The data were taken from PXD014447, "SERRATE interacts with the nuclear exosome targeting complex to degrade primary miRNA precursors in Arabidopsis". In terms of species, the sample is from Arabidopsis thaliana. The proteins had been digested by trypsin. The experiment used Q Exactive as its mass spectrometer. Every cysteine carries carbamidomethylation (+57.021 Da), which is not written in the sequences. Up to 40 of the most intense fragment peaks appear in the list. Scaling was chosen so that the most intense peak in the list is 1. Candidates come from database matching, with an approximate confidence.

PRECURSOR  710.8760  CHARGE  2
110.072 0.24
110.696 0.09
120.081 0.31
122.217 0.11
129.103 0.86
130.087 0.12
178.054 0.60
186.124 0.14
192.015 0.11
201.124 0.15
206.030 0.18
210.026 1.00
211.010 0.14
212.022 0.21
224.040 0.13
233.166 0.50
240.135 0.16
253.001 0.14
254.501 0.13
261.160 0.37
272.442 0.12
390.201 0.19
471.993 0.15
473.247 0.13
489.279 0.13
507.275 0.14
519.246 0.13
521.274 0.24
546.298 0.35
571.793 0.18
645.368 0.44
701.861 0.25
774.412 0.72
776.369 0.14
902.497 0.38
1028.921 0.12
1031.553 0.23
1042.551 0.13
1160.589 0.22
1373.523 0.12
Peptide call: FLEEKEVTAQAR (confidence 99%)
Formula: C62H101N17O21
Theoretical neutral mass: 1419.7358 Da
Intensity explained: 46%
Backbone bonds with an ion: 6 of 11
Neutral mass: 1419.737 Da
Order not fixed by the main ion series: F1-L2, T8-R12
Marked peaks:
110.072 0.24 (?)
110.696 0.09 (?)
120.081 0.31 (immonium F)
122.217 0.11 (?)
129.103 0.86 (?)
130.087 0.12 (?)
178.054 0.60 (?)
186.124 0.14 (?)
192.015 0.11 (?)
201.124 0.15 (internal-VT)
206.030 0.18 (?)
210.026 1.00 (?)
211.010 0.14 (?)
212.022 0.21 (?)
224.040 0.13 (?)
233.166 0.50 (a2)
240.135 0.16 (?)
253.001 0.14 (?)
254.501 0.13 (?)
261.160 0.37 (b2)
272.442 0.12 (?)
390.201 0.19 (b3)
471.993 0.15 (?)
473.247 0.13 (?)
489.279 0.13 (?)
507.275 0.14 (y9-18^2+)
519.246 0.13 (b4)
521.274 0.24 (?)
546.298 0.35 (y5)
571.793 0.18 (y10-18^2+)
645.368 0.44 (y6)
701.861 0.25 (precursor-18^2+)
774.412 0.72 (y7)
776.369 0.14 (b6)
902.497 0.38 (y8)
1028.921 0.12 (?)
1031.553 0.23 (y9)
1042.551 0.13 (?)
1160.589 0.22 (y10)
1373.523 0.12 (?)